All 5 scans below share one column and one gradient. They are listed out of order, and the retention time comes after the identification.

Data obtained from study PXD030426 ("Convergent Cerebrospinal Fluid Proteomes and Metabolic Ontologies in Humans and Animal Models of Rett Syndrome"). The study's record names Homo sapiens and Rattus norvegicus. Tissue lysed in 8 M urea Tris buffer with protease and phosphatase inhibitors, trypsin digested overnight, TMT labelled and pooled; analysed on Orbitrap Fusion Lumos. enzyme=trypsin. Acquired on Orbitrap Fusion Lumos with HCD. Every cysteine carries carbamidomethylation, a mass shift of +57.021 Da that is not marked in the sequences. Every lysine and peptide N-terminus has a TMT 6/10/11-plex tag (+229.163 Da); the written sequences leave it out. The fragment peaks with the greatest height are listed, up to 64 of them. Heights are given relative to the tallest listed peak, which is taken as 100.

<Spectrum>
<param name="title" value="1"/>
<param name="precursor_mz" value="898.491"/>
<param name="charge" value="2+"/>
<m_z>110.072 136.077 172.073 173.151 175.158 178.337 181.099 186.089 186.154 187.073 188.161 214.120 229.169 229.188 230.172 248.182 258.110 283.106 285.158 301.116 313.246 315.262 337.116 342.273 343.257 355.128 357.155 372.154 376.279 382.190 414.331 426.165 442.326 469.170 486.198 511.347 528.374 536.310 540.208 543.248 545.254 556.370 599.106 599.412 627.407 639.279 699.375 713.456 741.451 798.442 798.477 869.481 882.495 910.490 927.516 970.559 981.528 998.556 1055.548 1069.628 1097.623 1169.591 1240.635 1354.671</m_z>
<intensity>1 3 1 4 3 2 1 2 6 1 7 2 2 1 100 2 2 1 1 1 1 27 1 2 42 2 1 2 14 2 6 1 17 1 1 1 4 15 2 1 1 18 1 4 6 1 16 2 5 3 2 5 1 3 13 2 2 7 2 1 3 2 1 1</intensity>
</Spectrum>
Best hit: LVNANGEAVYCK
Probability: 99%
Annotated peaks: {"136.077": "immonium Y", "172.073": "internal NG", "186.089": "internal NA", "187.073": "internal GE", "214.120": "internal VN", "230.172": "tag ion", "258.110": "internal GEA", "283.106": "internal NGE-H2O", "285.158": "internal VNA", "301.116": "internal NGE", "315.262": "a1", "343.257": "b1", "357.155": "internal NANG", "372.154": "internal ANGE", "376.279": "y1", "414.331": "a2", "442.326": "b2", "528.374": "a3", "536.310": "y2", "556.370": "b3", "599.412": "a4", "627.407": "b4", "699.375": "y3", "713.456": "a5", "741.451": "b5", "798.442": "y4", "798.477": "b6", "869.481": "y5", "910.490": "b7-NH3", "927.516": "b7", "970.559": "a8", "981.528": "b8-NH3", "998.556": "b8", "1055.548": "y7", "1069.628": "a9", "1097.623": "b9", "1169.591": "y8", "1240.635": "y9", "1354.671": "y10"}
RT (min): 57.9

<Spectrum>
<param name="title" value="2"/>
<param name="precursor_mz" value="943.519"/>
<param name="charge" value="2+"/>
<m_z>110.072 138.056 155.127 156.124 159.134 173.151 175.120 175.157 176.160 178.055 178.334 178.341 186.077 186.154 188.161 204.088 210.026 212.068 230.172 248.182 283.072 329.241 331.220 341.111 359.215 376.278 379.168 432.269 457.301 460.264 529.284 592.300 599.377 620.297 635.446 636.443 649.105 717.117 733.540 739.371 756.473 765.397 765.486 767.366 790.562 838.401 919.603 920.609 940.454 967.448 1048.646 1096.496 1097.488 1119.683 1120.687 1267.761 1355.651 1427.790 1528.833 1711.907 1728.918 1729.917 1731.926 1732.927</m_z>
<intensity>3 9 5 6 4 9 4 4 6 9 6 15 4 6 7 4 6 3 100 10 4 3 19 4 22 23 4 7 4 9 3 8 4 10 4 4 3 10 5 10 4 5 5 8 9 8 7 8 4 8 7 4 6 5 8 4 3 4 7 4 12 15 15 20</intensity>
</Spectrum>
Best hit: ETCFAEEGKK
Probability: 99%
Annotated peaks: {"230.172": "tag ion", "331.220": "a1", "359.215": "b1", "376.278": "y1", "432.269": "a2", "460.264": "b2", "592.300": "a3", "620.297": "b3", "733.540": "y2", "739.371": "a4", "767.366": "b4", "790.562": "y3", "838.401": "b5", "919.603": "y4", "920.609": "y4 13C", "967.448": "b6", "1048.646": "y5", "1096.496": "b7", "1119.683": "y6"}
RT (min): 45.0

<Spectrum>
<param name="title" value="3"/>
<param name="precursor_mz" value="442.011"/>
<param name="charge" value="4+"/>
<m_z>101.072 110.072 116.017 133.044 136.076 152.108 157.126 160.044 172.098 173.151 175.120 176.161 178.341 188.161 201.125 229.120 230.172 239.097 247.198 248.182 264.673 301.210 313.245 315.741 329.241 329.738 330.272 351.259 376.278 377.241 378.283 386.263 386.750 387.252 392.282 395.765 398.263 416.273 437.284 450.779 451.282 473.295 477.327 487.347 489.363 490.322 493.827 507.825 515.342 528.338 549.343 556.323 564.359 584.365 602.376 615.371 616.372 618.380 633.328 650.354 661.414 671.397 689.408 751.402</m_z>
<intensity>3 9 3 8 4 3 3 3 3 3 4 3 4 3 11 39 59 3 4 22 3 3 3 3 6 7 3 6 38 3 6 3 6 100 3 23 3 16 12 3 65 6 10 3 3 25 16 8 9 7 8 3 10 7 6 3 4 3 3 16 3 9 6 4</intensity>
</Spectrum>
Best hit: AKDQLTCNK
Probability: 99%
Annotated peaks: {"101.072": "immonium Q", "133.044": "immonium C(cam)", "230.172": "tag ion", "301.210": "b1", "329.738": "b2++", "376.278": "y1", "387.252": "b3++", "451.282": "b4++", "473.295": "y2-NH3", "490.322": "y2", "507.825": "b5++", "549.343": "b6-H2O++", "633.328": "y3-NH3", "650.354": "y3", "751.402": "y4"}
RT (min): 39.4

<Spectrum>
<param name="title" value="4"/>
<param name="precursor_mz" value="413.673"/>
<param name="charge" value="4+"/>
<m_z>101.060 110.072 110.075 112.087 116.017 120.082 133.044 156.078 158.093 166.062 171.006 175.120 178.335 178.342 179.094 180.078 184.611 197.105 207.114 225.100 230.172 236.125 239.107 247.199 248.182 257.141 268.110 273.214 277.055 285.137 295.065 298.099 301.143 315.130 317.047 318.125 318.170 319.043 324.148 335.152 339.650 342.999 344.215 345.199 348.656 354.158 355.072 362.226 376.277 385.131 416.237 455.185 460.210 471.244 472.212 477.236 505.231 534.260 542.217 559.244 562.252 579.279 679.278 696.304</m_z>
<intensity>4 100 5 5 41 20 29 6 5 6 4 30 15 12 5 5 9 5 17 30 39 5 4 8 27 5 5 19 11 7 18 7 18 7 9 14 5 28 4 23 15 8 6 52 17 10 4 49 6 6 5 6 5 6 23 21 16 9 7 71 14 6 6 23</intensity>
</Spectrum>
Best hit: DCGCSFHSHCR
Probability: 99%
Annotated peaks: {"110.072": "immonium H", "112.087": "immonium R-NH3", "120.082": "immonium F", "133.044": "immonium C(cam)", "158.093": "y1-NH3", "175.120": "y1", "197.105": "internal HS-CO", "225.100": "internal HS", "230.172": "tag ion", "257.141": "internal FH-CO", "285.137": "internal FH", "298.099": "internal HC", "318.125": "y2-NH3", "335.152": "y2", "339.650": "y5-H2O++", "345.199": "b1", "348.656": "y5++", "385.131": "internal SHC", "455.185": "y3-NH3", "472.212": "y3", "477.236": "a2", "505.231": "b2", "534.260": "a3", "542.217": "y4-NH3", "559.244": "y4", "562.252": "b3", "679.278": "y5-NH3", "696.304": "y5"}
RT (min): 19.7

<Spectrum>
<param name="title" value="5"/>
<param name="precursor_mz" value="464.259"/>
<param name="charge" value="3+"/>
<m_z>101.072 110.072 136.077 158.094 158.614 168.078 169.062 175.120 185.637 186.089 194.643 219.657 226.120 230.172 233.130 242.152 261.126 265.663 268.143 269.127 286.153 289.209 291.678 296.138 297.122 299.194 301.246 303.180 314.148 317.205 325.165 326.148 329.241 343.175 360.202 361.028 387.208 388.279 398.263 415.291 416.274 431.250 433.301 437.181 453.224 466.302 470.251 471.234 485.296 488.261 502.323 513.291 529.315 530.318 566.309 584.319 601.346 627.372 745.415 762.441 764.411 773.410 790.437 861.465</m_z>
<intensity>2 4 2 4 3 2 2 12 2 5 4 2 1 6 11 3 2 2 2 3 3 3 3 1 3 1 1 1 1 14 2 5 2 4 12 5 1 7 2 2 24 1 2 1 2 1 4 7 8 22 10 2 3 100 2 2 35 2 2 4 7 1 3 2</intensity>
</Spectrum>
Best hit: SVNPYLQGQR
Probability: 99%
Annotated peaks: {"101.072": "immonium Q", "136.077": "immonium Y", "158.094": "y1-NH3", "175.120": "y1", "186.089": "internal QG", "230.172": "tag ion", "233.130": "internal PY-CO", "242.152": "internal LQ", "261.126": "internal PY", "286.153": "y2-NH3", "289.209": "a1", "303.180": "y2", "314.148": "internal QGQ", "317.205": "b1", "343.175": "y3-NH3", "360.202": "y3", "388.279": "a2", "398.263": "b2-H2O", "416.274": "b2", "470.251": "y4-H2O", "471.234": "y4-NH3", "488.261": "y4", "502.323": "a3", "513.291": "b3-NH3", "530.318": "b3", "584.319": "y5-NH3", "601.346": "y5", "627.372": "b4", "762.441": "a5", "764.411": "y6", "773.410": "b5-NH3", "790.437": "b5", "861.465": "y7"}
RT (min): 43.7